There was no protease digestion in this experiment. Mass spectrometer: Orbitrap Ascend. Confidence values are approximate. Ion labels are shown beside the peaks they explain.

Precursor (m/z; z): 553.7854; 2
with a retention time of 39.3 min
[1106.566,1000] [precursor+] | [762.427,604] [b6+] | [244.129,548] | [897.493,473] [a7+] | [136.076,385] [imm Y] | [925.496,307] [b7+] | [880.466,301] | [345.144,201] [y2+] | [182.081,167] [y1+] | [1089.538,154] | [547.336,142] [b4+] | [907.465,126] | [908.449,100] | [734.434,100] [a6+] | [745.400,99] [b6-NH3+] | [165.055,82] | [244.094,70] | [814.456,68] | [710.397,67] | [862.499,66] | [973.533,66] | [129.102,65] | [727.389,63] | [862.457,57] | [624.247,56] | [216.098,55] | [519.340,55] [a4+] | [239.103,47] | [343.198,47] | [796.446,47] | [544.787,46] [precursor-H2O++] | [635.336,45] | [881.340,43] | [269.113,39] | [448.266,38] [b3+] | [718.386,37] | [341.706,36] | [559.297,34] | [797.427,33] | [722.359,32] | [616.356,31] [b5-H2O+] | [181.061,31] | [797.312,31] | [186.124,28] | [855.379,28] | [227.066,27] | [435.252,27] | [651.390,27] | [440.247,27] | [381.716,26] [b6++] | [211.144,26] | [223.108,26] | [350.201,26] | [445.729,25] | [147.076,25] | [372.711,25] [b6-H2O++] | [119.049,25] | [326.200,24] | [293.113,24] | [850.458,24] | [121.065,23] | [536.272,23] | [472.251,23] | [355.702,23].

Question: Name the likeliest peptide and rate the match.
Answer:
  RKYVSQYY: 98%